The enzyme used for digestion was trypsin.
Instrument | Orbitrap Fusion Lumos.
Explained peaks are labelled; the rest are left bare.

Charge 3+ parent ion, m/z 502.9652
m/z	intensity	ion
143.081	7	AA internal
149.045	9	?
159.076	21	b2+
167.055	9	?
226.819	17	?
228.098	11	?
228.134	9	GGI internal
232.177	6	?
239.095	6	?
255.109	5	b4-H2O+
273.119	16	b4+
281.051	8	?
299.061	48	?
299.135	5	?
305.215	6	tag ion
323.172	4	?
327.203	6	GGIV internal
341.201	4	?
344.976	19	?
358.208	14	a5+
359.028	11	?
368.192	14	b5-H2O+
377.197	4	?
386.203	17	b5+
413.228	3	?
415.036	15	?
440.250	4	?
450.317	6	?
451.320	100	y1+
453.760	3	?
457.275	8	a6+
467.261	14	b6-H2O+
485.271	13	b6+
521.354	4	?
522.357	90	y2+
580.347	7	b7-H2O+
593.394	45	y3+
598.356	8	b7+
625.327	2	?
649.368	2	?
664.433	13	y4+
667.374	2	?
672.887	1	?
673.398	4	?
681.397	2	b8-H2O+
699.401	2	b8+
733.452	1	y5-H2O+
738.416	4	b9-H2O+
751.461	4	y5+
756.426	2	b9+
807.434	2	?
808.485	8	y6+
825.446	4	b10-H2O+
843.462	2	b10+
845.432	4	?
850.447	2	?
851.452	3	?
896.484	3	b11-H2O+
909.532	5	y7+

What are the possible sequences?
SAGGIVLTGSAAAK(tmtpro)
Match confidence: confident